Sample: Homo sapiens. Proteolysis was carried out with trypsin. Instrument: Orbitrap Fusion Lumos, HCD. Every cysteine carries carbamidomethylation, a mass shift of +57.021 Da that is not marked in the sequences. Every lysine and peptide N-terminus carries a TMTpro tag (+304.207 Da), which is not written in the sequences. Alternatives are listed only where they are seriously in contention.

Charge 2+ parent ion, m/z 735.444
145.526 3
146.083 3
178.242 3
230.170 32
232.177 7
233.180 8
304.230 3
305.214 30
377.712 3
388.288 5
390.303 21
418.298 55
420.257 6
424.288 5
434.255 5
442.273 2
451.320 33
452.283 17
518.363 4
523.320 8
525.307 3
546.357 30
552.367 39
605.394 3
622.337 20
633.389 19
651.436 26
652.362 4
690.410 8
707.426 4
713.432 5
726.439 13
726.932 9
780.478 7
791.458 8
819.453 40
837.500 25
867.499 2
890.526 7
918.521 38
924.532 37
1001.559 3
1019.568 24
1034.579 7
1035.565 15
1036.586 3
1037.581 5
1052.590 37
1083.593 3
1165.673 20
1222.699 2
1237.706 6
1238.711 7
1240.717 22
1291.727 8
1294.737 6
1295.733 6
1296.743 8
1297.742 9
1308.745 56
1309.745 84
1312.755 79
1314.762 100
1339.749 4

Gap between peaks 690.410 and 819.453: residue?
They sit 129.043 apart, and that matches glutamate (E) (residue mass 129.043).

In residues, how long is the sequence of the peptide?
Peptide length = 8 residues.

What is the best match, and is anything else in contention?
LQSGEVTK (0.99)

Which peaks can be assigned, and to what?
intact tag 305.214; a1 390.303; b1 418.298; y1 451.320; a2 518.363; b2 546.357; y2 552.367; a3 605.394; b3 633.389; y3 651.436; b4 690.410; precursor-H2O++ 726.439; precursor-NH3++ 726.932; y4 780.478; a5 791.458; b5 819.453; y5 837.500; a6 890.526; b6 918.521; y6 924.532; b7-H2O 1001.559; b7 1019.568; y7-H2O 1034.579; y7-NH3 1035.565; y7 1052.590

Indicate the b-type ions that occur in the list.
b1, b2, b3, b4, b5, b6 and b7.

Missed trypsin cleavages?
None were missed.

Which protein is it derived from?
Putative monooxygenase p33MONOX (KIAA1191, Q96A73), residues 157 to 164.